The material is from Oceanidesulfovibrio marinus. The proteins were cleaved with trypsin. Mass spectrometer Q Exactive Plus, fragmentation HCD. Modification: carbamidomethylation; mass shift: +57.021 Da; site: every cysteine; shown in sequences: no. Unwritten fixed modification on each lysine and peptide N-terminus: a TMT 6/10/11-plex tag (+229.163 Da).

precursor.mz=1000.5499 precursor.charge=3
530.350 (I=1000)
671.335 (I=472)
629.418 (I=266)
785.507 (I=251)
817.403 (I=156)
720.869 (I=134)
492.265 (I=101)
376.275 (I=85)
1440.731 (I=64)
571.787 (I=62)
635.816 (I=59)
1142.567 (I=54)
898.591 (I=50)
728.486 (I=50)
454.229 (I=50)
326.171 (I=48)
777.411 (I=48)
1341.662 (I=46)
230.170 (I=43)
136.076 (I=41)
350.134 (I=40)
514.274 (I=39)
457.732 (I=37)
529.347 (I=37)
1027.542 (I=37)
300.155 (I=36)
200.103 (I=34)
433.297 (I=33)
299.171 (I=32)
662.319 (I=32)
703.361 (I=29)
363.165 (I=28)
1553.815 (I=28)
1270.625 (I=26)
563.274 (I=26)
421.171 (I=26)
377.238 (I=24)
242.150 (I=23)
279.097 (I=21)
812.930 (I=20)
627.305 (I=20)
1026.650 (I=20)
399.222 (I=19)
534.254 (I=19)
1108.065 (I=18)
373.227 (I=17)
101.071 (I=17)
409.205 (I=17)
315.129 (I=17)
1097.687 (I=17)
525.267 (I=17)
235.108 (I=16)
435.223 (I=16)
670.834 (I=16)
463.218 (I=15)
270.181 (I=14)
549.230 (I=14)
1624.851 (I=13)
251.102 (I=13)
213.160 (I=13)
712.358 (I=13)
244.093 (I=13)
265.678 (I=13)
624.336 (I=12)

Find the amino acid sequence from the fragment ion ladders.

Converting the precursor at m/z 1000.5499 (3+) to neutral mass gives 2998.628 Da.

y series, C-terminal end first, starting from the mass of water plus a proton (19.018):
y1 376.275: +357.257 = K(+229.16)
y2 433.297: +57.022 = G
y3 530.350: +97.053 = P
y4 629.418: +99.068 = V
y5 728.486: +99.068 = V
y6 785.507: +57.021 = G
y7 898.591: +113.084 = L/I
y8 1026.650: +128.059 = Q
y9 1097.687: +71.037 = A
Taking the last y ion from MH+ leaves 1901.95 = a stretch that the mass alone does not identify

From a start of one proton (1.007), the b ions read from the N-terminal end:
b1 377.238: +376.231 = F with the terminal +229.16
b2 492.265: +115.027 = D
b4 703.361: +211.096 = tentatively N + P, order unknown
b5 817.403: +114.042 = N
b7 1027.542: +210.139 = tentatively L/I + P, order unknown
b8 1142.567: +115.025 = D
b9 1270.625: +128.058 = Q
b10 1341.662: +71.037 = A
b11 1440.731: +99.069 = V
b12 1553.815: +113.084 = L/I
b13 1624.851: +71.036 = A

The complement of y 1097.687 lies 278.10 from b 1624.851: tentatively D + Y, or F + M, order unknown

These singly charged ions give only part of the sequence: FD[211.096]N[210.139]DQAVLA[278.10]AQLGVVPGK. Any L could be I.

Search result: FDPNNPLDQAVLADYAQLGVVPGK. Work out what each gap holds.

211.096: PN, 211.096 by calculation
210.139: PL, 210.137 by calculation
278.10: DY, 278.090 by calculation
Whole peptide: calculated 2998.617 Da, measured 2998.628.

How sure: confident, 99%
Explained peaks: 101.071 -> immonium Q, 136.076 -> immonium Y, 200.103 -> int QA, 213.160 -> int VL, 230.170 -> tag ion, 235.108 -> int YA, 242.150 -> int QL, 244.093 -> int DQ, 251.102 -> int DY-CO, 265.678 -> y3++, 270.181 -> int LGV, 279.097 -> int DY, 299.171 -> int QAV, 300.155 -> int LAD, 315.129 -> int DQA, 326.171 -> int PLD, 350.134 -> int ADY, 363.165 -> int YAQ, 376.275 -> y1, 377.238 -> b1, 399.222 -> int VLAD, 421.171 -> int ADYA, 433.297 -> y2, 454.229 -> int PLDQ, 463.218 -> int LADY, 492.265 -> b2, 525.267 -> int PLDQA, 530.350 -> y3, 624.336 -> int PLDQAV, 629.418 -> y4, 703.361 -> b4, 728.486 -> y5, 785.507 -> y6, 817.403 -> b5, 898.591 -> y7, 1026.650 -> y8, 1027.542 -> b7, 1097.687 -> y9, 1142.567 -> b8, 1270.625 -> b9, 1341.662 -> b10, 1440.731 -> b11, 1553.815 -> b12, 1624.851 -> b13